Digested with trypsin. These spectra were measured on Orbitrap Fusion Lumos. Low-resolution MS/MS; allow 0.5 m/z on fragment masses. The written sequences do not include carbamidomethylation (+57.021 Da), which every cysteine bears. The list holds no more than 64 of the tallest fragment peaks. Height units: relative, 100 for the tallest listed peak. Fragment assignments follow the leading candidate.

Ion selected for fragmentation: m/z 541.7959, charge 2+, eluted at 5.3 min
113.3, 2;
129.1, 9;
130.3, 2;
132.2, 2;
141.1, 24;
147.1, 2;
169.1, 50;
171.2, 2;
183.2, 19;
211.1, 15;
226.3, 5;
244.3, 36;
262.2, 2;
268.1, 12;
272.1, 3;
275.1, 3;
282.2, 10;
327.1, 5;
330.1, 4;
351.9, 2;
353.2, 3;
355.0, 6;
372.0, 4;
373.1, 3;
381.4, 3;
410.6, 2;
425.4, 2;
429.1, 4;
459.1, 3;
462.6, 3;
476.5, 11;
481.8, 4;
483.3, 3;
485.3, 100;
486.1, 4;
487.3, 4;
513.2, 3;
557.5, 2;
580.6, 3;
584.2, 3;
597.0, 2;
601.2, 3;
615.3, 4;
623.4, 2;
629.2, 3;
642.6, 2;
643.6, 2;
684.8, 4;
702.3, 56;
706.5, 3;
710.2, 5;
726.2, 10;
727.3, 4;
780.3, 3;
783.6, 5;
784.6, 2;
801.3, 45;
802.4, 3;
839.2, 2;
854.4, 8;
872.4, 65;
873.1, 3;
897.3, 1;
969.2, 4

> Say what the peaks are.
y9++ (485.3) | y8 (872.4) | y6 (702.3) | y7 (801.3) | y2 (244.3) | a2 (183.2) | b2 (211.1) | y9-H2O++ (476.5) | b3 (282.2) | y1-H2O (129.1) | y8-H2O (854.4) | b7 (710.2) | y4 (487.3) | y5 (615.3) | b4 (381.4) | y7 M+1 (802.4) | a4 (353.2) | y1 (147.1)

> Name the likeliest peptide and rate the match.
IPAVSQNEPK
Chance of being right: 0.99
Alternative assignments: -

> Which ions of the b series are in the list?
b2, b3, b4 and b7.

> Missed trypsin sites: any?
The peptide contains none.

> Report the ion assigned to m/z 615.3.
The peak at m/z 615.3 is assigned to y5, which represents the last 5 residues (QNEPK), charge 1+.